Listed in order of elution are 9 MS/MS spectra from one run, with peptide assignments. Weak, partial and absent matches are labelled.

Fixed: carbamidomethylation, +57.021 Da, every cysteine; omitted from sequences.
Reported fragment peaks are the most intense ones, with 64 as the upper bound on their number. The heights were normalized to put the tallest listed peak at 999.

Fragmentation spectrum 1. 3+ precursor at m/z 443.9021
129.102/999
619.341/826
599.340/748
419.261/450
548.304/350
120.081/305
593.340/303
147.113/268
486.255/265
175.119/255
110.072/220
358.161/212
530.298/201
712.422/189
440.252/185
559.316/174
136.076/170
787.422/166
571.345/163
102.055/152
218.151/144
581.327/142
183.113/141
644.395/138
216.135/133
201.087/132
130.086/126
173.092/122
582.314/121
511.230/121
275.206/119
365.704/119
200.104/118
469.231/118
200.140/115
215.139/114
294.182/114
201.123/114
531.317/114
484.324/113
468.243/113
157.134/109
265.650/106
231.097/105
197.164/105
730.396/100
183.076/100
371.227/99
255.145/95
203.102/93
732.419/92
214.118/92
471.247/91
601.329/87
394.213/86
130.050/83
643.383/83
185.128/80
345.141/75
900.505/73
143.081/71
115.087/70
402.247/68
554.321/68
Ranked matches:
  AQTELGHGTFIR (90%)
Formula: C58H92N18O18
Precursor error: +0.6 ppm
Residues whose order the peaks leave open: A1-Q2, T3-E4, G8-I11
Marked peaks:
129.102/999 <?>
619.341/826 <?>
599.340/748 <?>
419.261/450 <?>
548.304/350 <?>
120.081/305 <Imm-F>
593.340/303 <y5+>
147.113/268 <?>
486.255/265 <?>
175.119/255 <y1+>
110.072/220 <Imm-H>
358.161/212 <?>
530.298/201 <?>
712.422/189 <?>
440.252/185 <?>
559.316/174 <?>
136.076/170 <?>
787.422/166 <y7+>
571.345/163 <?>
102.055/152 <Imm-E>
218.151/144 <?>
581.327/142 <?>
183.113/141 <?>
644.395/138 <?>
216.135/133 <?>
201.087/132 <?>
130.086/126 <?>
173.092/122 <?>
582.314/121 <?>
511.230/121 <?>
275.206/119 <?>
365.704/119 <y6++>
200.104/118 <b2+>
469.231/118 <?>
200.140/115 <?>
215.139/114 <?>
294.182/114 <?>
201.123/114 <?>
531.317/114 <?>
484.324/113 <?>
468.243/113 <?>
157.134/109 <?>
265.650/106 <?>
231.097/105 <?>
197.164/105 <?>
730.396/100 <y6+>
183.076/100 <b2-NH3+>
371.227/99 <?>
255.145/95 <?>
203.102/93 <?>
732.419/92 <?>
214.118/92 <?>
471.247/91 <?>
601.329/87 <?>
394.213/86 <y7++>
130.050/83 <?>
643.383/83 <?>
185.128/80 <?>
345.141/75 <?>
900.505/73 <y8+>
143.081/71 <?>
115.087/70 <?>
402.247/68 <?>
554.321/68 <?>

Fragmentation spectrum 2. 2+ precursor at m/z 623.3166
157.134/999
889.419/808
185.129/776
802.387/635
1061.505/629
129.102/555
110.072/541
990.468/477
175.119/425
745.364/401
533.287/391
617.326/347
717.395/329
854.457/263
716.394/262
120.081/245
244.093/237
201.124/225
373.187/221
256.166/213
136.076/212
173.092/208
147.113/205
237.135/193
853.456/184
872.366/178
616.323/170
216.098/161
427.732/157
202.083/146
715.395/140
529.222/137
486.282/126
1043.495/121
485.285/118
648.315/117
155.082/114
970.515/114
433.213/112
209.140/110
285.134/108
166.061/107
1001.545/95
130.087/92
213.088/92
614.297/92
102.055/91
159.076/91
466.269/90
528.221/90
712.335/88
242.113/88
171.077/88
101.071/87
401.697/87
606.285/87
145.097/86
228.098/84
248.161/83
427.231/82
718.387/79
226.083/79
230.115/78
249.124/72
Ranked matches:
  AIATSGPDMQVR (99%)
Formula: C51H88N16O18S
Precursor error: +0.3 ppm
Residues whose order the peaks leave open: A1-I2, M9-V11
Marked peaks:
157.134/999 <a2+>
889.419/808 <y8+>
185.129/776 <b2+>
802.387/635 <y7+>
1061.505/629 <y10+>
129.102/555 <?>
110.072/541 <?>
990.468/477 <y9+>
175.119/425 <y1+>
745.364/401 <y6+>
533.287/391 <y4+>
617.326/347 <?>
717.395/329 <?>
854.457/263 <?>
716.394/262 <?>
120.081/245 <?>
244.093/237 <?>
201.124/225 <?>
373.187/221 <y6++>
256.166/213 <b3+>
136.076/212 <?>
173.092/208 <internal-AT>
147.113/205 <?>
237.135/193 <?>
853.456/184 <?>
872.366/178 <?>
616.323/170 <?>
216.098/161 <?>
427.732/157 <?>
202.083/146 <?>
715.395/140 <?>
529.222/137 <?>
486.282/126 <?>
1043.495/121 <y10-H2O+>
485.285/118 <?>
648.315/117 <y5+>
155.082/114 <internal-GP>
970.515/114 <?>
433.213/112 <?>
209.140/110 <?>
285.134/108 <?>
166.061/107 <?>
1001.545/95 <?>
130.087/92 <?>
213.088/92 <internal-PD>
614.297/92 <?>
102.055/91 <?>
159.076/91 <?>
466.269/90 <?>
528.221/90 <?>
712.335/88 <?>
242.113/88 <internal-SGP>
171.077/88 <?>
101.071/87 <Imm-Q>
401.697/87 <y7++>
606.285/87 <?>
145.097/86 <internal-AT-CO>
228.098/84 <?>
248.161/83 <?>
427.231/82 <?>
718.387/79 <?>
226.083/79 <?>
230.115/78 <?>
249.124/72 <?>

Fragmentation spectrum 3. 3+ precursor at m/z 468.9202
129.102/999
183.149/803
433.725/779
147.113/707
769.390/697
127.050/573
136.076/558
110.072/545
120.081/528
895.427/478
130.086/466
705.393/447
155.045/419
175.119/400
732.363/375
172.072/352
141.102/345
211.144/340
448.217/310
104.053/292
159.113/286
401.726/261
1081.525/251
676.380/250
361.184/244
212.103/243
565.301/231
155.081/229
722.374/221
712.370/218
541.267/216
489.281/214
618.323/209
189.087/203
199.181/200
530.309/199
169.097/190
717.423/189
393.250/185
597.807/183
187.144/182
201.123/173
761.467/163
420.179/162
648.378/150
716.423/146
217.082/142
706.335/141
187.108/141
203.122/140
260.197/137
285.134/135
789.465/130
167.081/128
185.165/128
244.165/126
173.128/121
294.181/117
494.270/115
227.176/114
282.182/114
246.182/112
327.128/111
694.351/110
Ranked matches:
  PLLSVYNEKGER (99%)
Formula: C62H101N17O20
Precursor error: -1.5 ppm
Residues whose order the peaks leave open: P1-L2, S4-V5, G10-E11
Marked peaks:
129.102/999 <?>
183.149/803 <a2+>
433.725/779 <?>
147.113/707 <?>
769.390/697 <?>
127.050/573 <?>
136.076/558 <Imm-Y>
110.072/545 <?>
120.081/528 <?>
895.427/478 <y7+>
130.086/466 <?>
705.393/447 <?>
155.045/419 <?>
175.119/400 <y1+>
732.363/375 <y6+>
172.072/352 <?>
141.102/345 <?>
211.144/340 <b2+>
448.217/310 <y7++>
104.053/292 <?>
159.113/286 <?>
401.726/261 <?>
1081.525/251 <y9+>
676.380/250 <?>
361.184/244 <y3+>
212.103/243 <?>
565.301/231 <?>
155.081/229 <?>
722.374/221 <?>
712.370/218 <?>
541.267/216 <y9++>
489.281/214 <y4+>
618.323/209 <y5+>
189.087/203 <?>
199.181/200 <?>
530.309/199 <?>
169.097/190 <?>
717.423/189 <?>
393.250/185 <b4-H2O+>
597.807/183 <y10++>
187.144/182 <?>
201.123/173 <?>
761.467/163 <?>
420.179/162 <?>
648.378/150 <?>
716.423/146 <?>
217.082/142 <?>
706.335/141 <?>
187.108/141 <?>
203.122/140 <?>
260.197/137 <?>
285.134/135 <?>
789.465/130 <?>
167.081/128 <?>
185.165/128 <?>
244.165/126 <?>
173.128/121 <?>
294.181/117 <?>
494.270/115 <?>
227.176/114 <?>
282.182/114 <?>
246.182/112 <?>
327.128/111 <?>
694.351/110 <?>

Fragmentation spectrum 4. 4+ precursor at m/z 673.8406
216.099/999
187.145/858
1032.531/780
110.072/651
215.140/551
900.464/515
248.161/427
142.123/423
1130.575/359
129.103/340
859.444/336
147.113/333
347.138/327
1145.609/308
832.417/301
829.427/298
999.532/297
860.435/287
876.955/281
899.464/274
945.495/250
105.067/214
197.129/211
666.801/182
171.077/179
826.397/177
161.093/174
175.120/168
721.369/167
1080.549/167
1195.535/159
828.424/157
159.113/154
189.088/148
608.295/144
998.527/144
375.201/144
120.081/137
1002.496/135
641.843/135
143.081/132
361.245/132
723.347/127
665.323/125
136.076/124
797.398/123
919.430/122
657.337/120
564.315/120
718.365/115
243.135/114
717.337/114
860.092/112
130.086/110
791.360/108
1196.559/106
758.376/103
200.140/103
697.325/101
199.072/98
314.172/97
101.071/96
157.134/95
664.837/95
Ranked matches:
  ITSTEGVNHPMLEHLSINNNEITK at M+1 (99%)
Formula: C114H187N33O40S
Residues whose order the peaks leave open: T4-E5, G6-V7, N8-H9, M11-E13, N19-E21
Marked peaks:
216.099/999 <?>
187.145/858 <a2+>
1032.531/780 <y9+>
110.072/651 <Imm-H>
215.140/551 <b2+>
900.464/515 <?>
248.161/427 <y2+>
142.123/423 <?>
1130.575/359 <?>
129.103/340 <y1-H2O+>
859.444/336 <?>
147.113/333 <y1+>
347.138/327 <?>
1145.609/308 <y10+>
832.417/301 <y7+>
829.427/298 <?>
999.532/297 <?>
860.435/287 <?>
876.955/281 <y15++>
899.464/274 <?>
945.495/250 <y8+>
105.067/214 <?>
197.129/211 <b2-H2O+>
666.801/182 <?>
171.077/179 <internal-TS-H2O>
826.397/177 <?>
161.093/174 <internal-TS-CO>
175.120/168 <?>
721.369/167 <internal-PMLEHL>
1080.549/167 <y19++>
1195.535/159 <?>
828.424/157 <y14++>
159.113/154 <?>
189.088/148 <internal-TS>
608.295/144 <?>
998.527/144 <?>
375.201/144 <?>
120.081/137 <?>
1002.496/135 <y17++>
641.843/135 <y11++>
143.081/132 <?>
361.245/132 <y3+>
723.347/127 <?>
665.323/125 <?>
136.076/124 <?>
797.398/123 <y21+++>
919.430/122 <?>
657.337/120 <?>
564.315/120 <?>
718.365/115 <y6+>
243.135/114 <internal-LE>
717.337/114 <?>
860.092/112 <y23+++>
130.086/110 <y1-NH3+>
791.360/108 <?>
1196.559/106 <?>
758.376/103 <?>
200.140/103 <?>
697.325/101 <?>
199.072/98 <?>
314.172/97 <?>
101.071/96 <?>
157.134/95 <?>
664.837/95 <?>

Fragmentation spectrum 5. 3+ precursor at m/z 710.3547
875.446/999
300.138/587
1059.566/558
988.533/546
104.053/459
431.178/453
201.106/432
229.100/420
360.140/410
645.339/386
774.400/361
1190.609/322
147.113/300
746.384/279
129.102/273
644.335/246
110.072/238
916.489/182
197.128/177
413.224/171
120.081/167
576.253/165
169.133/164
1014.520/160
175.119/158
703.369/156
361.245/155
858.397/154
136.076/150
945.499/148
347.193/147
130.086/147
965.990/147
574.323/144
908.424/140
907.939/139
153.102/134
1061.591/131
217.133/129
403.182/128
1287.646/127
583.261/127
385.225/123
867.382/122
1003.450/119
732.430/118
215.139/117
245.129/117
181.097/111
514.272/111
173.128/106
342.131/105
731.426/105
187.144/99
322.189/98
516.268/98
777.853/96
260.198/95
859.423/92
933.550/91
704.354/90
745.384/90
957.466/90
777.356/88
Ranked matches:
  LTVVEEDEPTRDVPPEFR at M+1 (90%)
Formula: C93H146N24O33
Residues whose order the peaks leave open: L1-T2, E5-R11, D12-V13, P14-E16
Marked peaks:
875.446/999 <?>
300.138/587 <?>
1059.566/558 <?>
988.533/546 <?>
104.053/459 <?>
431.178/453 <?>
201.106/432 <?>
229.100/420 <?>
360.140/410 <?>
645.339/386 <y5+>
774.400/361 <?>
1190.609/322 <?>
147.113/300 <?>
746.384/279 <?>
129.102/273 <?>
644.335/246 <?>
110.072/238 <?>
916.489/182 <?>
197.128/177 <b2-H2O+>
413.224/171 <?>
120.081/167 <Imm-F>
576.253/165 <?>
169.133/164 <?>
1014.520/160 <?>
175.119/158 <y1+>
703.369/156 <?>
361.245/155 <?>
858.397/154 <y14++>
136.076/150 <?>
945.499/148 <?>
347.193/147 <?>
130.086/147 <?>
965.990/147 <?>
574.323/144 <?>
908.424/140 <?>
907.939/139 <y15++>
153.102/134 <?>
1061.591/131 <?>
217.133/129 <?>
403.182/128 <?>
1287.646/127 <?>
583.261/127 <?>
385.225/123 <?>
867.382/122 <?>
1003.450/119 <?>
732.430/118 <?>
215.139/117 <b2+>
245.129/117 <?>
181.097/111 <?>
514.272/111 <?>
173.128/106 <?>
342.131/105 <?>
731.426/105 <?>
187.144/99 <a2+>
322.189/98 <y2+>
516.268/98 <?>
777.853/96 <?>
260.198/95 <?>
859.423/92 <y7+>
933.550/91 <?>
704.354/90 <prec-NH3+++>
745.384/90 <?>
957.466/90 <y16++>
777.356/88 <?>

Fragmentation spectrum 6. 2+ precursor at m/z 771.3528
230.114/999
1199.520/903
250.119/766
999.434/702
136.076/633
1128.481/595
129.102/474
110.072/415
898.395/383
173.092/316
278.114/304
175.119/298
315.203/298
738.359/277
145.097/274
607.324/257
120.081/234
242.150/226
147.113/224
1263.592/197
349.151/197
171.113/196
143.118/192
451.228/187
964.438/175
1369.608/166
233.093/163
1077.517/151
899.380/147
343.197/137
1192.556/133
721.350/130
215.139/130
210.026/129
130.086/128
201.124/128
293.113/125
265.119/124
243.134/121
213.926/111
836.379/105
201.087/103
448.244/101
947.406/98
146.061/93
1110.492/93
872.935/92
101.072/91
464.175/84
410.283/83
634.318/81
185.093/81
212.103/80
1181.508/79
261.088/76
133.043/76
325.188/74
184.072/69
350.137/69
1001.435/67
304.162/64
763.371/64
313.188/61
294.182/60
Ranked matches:
  NYADIQDSWDSVK at M+1 (99%)
Formula: C67H97N17O25
Residues whose order the peaks leave open: N1-Y2, D10-V12
Marked peaks:
230.114/999 <?>
1199.520/903 <?>
250.119/766 <a2+>
999.434/702 <?>
136.076/633 <Imm-Y>
1128.481/595 <?>
129.102/474 <y1-H2O+>
110.072/415 <?>
898.395/383 <?>
173.092/316 <?>
278.114/304 <b2+>
175.119/298 <?>
315.203/298 <y3-H2O+>
738.359/277 <?>
145.097/274 <?>
607.324/257 <?>
120.081/234 <?>
242.150/226 <?>
147.113/224 <y1+>
1263.592/197 <y11+>
349.151/197 <b3+>
171.113/196 <?>
143.118/192 <?>
451.228/187 <?>
964.438/175 <y8+>
1369.608/166 <?>
233.093/163 <?>
1077.517/151 <y9+>
899.380/147 <?>
343.197/137 <?>
1192.556/133 <y10+>
721.350/130 <y6+>
215.139/130 <?>
210.026/129 <?>
130.086/128 <y1-NH3+>
201.124/128 <?>
293.113/125 <?>
265.119/124 <?>
243.134/121 <?>
213.926/111 <?>
836.379/105 <y7+>
201.087/103 <?>
448.244/101 <y4+>
947.406/98 <y8-NH3+>
146.061/93 <?>
1110.492/93 <?>
872.935/92 <?>
101.072/91 <Imm-Q>
464.175/84 <b4+>
410.283/83 <?>
634.318/81 <y5+>
185.093/81 <?>
212.103/80 <?>
1181.508/79 <?>
261.088/76 <b2-NH3+>
133.043/76 <?>
325.188/74 <?>
184.072/69 <?>
350.137/69 <internal-YAD>
1001.435/67 <?>
304.162/64 <?>
763.371/64 <?>
313.188/61 <?>
294.182/60 <?>

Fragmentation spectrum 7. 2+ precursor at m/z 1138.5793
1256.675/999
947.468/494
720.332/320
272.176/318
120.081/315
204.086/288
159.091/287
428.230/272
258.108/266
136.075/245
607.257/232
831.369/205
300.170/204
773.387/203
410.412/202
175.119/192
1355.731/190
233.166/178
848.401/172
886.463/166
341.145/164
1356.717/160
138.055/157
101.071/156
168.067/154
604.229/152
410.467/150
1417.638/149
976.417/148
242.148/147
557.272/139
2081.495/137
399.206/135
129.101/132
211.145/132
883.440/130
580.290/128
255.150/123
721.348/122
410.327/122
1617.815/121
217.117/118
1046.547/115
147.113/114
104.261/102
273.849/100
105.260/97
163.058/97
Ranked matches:
  WLQETFDVPLVVQLTDDEK at M+1 (99%)
Formula: C104H159N23O34
Residues whose order the peaks leave open: W1-L2, F6-D7, P9-L10, T15-E18
Marked peaks:
1256.675/999 <y11+>
947.468/494 <y8+>
720.332/320 <y6+>
272.176/318 <a2+>
120.081/315 <Imm-F>
204.086/288 <?>
159.091/287 <Imm-W>
428.230/272 <b3+>
258.108/266 <internal-QE>
136.075/245 <?>
607.257/232 <y5+>
831.369/205 <y7-NH3+>
300.170/204 <b2+>
773.387/203 <?>
410.412/202 <?>
175.119/192 <?>
1355.731/190 <y12+>
233.166/178 <?>
848.401/172 <y7+>
886.463/166 <?>
341.145/164 <?>
1356.717/160 <?>
138.055/157 <?>
101.071/156 <Imm-Q>
168.067/154 <?>
604.229/152 <?>
410.467/150 <?>
1417.638/149 <?>
976.417/148 <?>
242.148/147 <internal-LQ>
557.272/139 <b4+>
2081.495/137 <?>
399.206/135 <?>
129.101/132 <y1-H2O+>
211.145/132 <internal-PL>
883.440/130 <?>
580.290/128 <?>
255.150/123 <?>
721.348/122 <?>
410.327/122 <?>
1617.815/121 <y14+>
217.117/118 <?>
1046.547/115 <y9+>
147.113/114 <y1+>
104.261/102 <?>
273.849/100 <?>
105.260/97 <?>
163.058/97 <?>

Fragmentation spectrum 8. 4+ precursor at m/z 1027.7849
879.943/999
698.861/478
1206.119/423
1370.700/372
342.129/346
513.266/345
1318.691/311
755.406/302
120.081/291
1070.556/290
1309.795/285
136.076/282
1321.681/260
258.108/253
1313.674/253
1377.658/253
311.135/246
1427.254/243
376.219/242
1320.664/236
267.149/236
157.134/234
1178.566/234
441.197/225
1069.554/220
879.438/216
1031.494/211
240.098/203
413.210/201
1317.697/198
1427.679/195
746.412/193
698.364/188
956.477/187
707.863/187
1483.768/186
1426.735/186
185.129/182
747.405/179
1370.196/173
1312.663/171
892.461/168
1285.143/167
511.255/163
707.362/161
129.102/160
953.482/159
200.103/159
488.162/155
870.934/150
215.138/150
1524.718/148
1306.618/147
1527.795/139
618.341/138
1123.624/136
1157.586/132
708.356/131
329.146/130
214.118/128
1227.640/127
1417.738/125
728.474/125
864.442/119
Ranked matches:
  AIEQAINSDTVLIVASAPQFCHSVMDPIEEIGALALRK at M+1 (65%)
  AIEQAIN[+0.9840]SDTVLIVASAPQFCHSVMDPIEEIGALALRK (20%)
Marked peaks (top candidate):
879.943/999 <?>
698.861/478 <?>
1206.119/423 <y21++>
1370.700/372 <y25++ iso1>
342.129/346 <?>
513.266/345 <b5+>
1318.691/311 <?>
755.406/302 <?>
120.081/291 <Imm-F>
1070.556/290 <?>
1309.795/285 <y12+>
136.076/282 <?>
1321.681/260 <?>
258.108/253 <?>
1313.674/253 <?>
1377.658/253 <?>
311.135/246 <internal-EQA-H2O>
1427.254/243 <?>
376.219/242 <?>
1320.664/236 <y24++>
267.149/236 <?>
157.134/234 <a2+>
1178.566/234 <?>
441.197/225 <?>
1069.554/220 <?>
879.438/216 <?>
1031.494/211 <?>
240.098/203 <?>
413.210/201 <?>
1317.697/198 <?>
1427.679/195 <?>
746.412/193 <?>
698.364/188 <?>
956.477/187 <?>
707.863/187 <?>
1483.768/186 <?>
1426.735/186 <y26++>
185.129/182 <b2+>
747.405/179 <?>
1370.196/173 <y25++>
1312.663/171 <?>
892.461/168 <?>
1285.143/167 <y23++>
511.255/163 <?>
707.362/161 <?>
129.102/160 <y1-H2O+>
953.482/159 <?>
200.103/159 <?>
488.162/155 <?>
870.934/150 <?>
215.138/150 <?>
1524.718/148 <?>
1306.618/147 <?>
1527.795/139 <?>
618.341/138 <?>
1123.624/136 <?>
1157.586/132 <y20++>
708.356/131 <?>
329.146/130 <internal-EQA>
214.118/128 <?>
1227.640/127 <?>
1417.738/125 <y26-H2O++>
728.474/125 <y7+>
864.442/119 <?>

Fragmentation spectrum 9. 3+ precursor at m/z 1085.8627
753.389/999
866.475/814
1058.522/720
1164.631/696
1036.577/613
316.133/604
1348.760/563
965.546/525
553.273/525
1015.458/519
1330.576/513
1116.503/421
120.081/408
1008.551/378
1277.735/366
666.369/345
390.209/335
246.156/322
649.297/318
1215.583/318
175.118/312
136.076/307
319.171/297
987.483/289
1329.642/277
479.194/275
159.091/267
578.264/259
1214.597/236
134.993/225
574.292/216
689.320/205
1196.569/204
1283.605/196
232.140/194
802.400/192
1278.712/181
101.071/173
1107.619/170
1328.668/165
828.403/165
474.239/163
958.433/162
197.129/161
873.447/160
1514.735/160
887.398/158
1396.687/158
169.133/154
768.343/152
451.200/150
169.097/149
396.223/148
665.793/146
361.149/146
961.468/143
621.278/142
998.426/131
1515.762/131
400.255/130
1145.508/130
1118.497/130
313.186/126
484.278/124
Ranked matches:
  MTQIM[+15.9949]FETFNSPAMYVAIQAVLSLYASGR (95%)
Formula: C146H227N35O43S3
Precursor error: -4.6 ppm
Residues whose order the peaks leave open: M1-Q3, E7-T8, N10-V16
Marked peaks:
753.389/999 <y7+>
866.475/814 <y8+>
1058.522/720 <?>
1164.631/696 <y11+>
1036.577/613 <y10+>
316.133/604 <?>
1348.760/563 <y13+>
965.546/525 <y9+>
553.273/525 <y5+>
1015.458/519 <?>
1330.576/513 <?>
1116.503/421 <?>
120.081/408 <Imm-F>
1008.551/378 <?>
1277.735/366 <y12+>
666.369/345 <y6+>
390.209/335 <y4+>
246.156/322 <?>
649.297/318 <?>
1215.583/318 <?>
175.118/312 <y1+>
136.076/307 <Imm-Y>
319.171/297 <y3+>
987.483/289 <?>
1329.642/277 <?>
479.194/275 <?>
159.091/267 <?>
578.264/259 <?>
1214.597/236 <?>
134.993/225 <?>
574.292/216 <?>
689.320/205 <?>
1196.569/204 <?>
1283.605/196 <?>
232.140/194 <y2+>
802.400/192 <?>
1278.712/181 <?>
101.071/173 <Imm-Q>
1107.619/170 <?>
1328.668/165 <?>
828.403/165 <?>
474.239/163 <b4+>
958.433/162 <?>
197.129/161 <?>
873.447/160 <?>
1514.735/160 <?>
887.398/158 <?>
1396.687/158 <?>
169.133/154 <?>
768.343/152 <b6+>
451.200/150 <?>
169.097/149 <internal-PA>
396.223/148 <?>
665.793/146 <?>
361.149/146 <b3+>
961.468/143 <?>
621.278/142 <b5+>
998.426/131 <b8+>
1515.762/131 <?>
400.255/130 <?>
1145.508/130 <b9+>
1118.497/130 <?>
313.186/126 <internal-AIQ>
484.278/124 <?>

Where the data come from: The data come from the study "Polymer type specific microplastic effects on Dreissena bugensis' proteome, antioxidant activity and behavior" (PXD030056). Taxon: Dreissena rostriformis bugensis. Sample conditions: material: digestive gland. The enzyme used for digestion was trypsin. The mass spectrometer was Q Exactive HF-X.